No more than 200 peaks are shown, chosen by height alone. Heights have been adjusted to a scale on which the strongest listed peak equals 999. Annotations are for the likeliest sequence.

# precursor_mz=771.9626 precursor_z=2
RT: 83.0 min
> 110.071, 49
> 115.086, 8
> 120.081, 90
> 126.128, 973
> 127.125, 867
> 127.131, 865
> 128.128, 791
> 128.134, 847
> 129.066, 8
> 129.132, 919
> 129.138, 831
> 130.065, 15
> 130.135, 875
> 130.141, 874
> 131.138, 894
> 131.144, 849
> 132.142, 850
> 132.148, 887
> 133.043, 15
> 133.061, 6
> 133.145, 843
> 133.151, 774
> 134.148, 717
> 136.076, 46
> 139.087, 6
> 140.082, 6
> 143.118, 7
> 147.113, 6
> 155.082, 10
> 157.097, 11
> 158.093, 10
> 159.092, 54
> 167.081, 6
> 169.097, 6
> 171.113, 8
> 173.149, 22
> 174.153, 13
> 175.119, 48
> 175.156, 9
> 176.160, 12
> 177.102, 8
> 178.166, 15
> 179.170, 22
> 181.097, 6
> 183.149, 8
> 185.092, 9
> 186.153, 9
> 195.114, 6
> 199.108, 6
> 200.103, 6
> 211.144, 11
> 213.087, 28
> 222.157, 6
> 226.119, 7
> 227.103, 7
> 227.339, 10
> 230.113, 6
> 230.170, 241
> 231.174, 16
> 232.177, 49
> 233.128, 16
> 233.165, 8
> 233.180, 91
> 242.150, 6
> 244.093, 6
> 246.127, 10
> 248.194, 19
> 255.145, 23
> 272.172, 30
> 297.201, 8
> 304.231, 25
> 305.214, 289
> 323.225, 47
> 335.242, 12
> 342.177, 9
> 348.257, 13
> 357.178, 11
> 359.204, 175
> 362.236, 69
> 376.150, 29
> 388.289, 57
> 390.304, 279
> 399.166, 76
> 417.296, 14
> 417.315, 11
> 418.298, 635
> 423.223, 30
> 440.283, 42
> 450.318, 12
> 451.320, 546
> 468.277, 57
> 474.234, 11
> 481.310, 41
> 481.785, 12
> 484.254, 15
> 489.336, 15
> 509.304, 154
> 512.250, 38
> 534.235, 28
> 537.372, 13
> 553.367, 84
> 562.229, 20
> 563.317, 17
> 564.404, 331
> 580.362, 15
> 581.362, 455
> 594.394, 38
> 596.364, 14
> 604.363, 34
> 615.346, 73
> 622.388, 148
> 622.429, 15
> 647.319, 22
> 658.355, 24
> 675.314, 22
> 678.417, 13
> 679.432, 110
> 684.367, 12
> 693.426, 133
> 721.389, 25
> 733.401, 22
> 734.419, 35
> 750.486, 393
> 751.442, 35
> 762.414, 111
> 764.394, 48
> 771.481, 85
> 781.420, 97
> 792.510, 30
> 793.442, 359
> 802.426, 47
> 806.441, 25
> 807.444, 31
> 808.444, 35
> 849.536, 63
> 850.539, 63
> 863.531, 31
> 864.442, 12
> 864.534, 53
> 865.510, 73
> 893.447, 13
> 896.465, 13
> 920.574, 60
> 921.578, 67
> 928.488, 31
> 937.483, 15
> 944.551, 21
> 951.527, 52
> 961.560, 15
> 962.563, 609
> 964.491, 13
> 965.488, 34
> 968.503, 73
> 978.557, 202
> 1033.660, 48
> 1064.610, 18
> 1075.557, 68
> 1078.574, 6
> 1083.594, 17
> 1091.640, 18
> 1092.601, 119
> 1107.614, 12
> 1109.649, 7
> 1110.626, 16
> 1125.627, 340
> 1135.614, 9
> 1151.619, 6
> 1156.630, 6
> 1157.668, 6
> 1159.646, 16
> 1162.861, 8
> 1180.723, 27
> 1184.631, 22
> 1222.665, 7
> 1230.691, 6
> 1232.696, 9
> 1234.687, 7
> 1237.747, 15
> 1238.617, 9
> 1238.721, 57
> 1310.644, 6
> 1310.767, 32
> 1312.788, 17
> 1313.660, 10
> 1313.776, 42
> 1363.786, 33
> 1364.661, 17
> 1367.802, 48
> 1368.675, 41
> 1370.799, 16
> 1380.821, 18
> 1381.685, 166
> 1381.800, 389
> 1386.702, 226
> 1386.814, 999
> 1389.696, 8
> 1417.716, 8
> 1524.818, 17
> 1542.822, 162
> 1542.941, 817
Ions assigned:
reporter 126.128
reporter 129.132
reporter 131.138
reporter 132.148
reporter 130.135
reporter 130.141
reporter 127.125
reporter 127.131
reporter 132.142
reporter 131.144
reporter 128.134
reporter 133.145
reporter 129.138
reporter 128.128
reporter 133.151
reporter 134.148
b1 418.298
y5 962.563
y1 451.320
b2 581.362
y3 750.486
b4 793.442
y6 1125.627
y2 564.404
intact tag 305.214
a1 390.304
b6 1092.601
a2 553.367
internal PDW 399.166
y4 865.510
W immonium 159.092
Y immonium 136.076
internal PDWL 512.250
internal YPD 376.150
y5-H2O 944.551
internal YPDW 562.229
a6 1064.610
y6²⁺ 563.317
b3 678.417
y5²⁺ 481.785
y6-H2O 1107.614
Best hit: [+304.2071]-IYPDWLK[+304.2071], firm
Modifications: a TMTpro tag on the N-terminus and a TMTpro tag on K7
Calculated monoisotopic mass: 1541.9103 Da
Precursor error: +0.2 ppm
Share of listed intensity explained: 71%
Measured neutral mass: 1541.911 Da
Order taken from the database: none
Another precursor seems to contribute: [+304.2071]-YFFPPLDSPR, 2+, precursor 771.92. Ions: y1 175.119, y2 272.172, y3 359.204, y4 474.234, b2 615.346, y6 684.367, b3 762.414, y7 781.420, y8 928.488, y9 1075.557, b7 1184.631

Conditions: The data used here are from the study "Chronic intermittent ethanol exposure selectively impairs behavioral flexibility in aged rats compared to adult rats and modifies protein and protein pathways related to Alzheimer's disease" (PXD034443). organism=Rattus norvegicus. The sample: material: hippocampus; time: young adult (8 weeks old at start); tmt mix: ethanol gavage and water gavage rats; fraction: 15. For digestion, trypsin was used. Spectra from Q Exactive HF.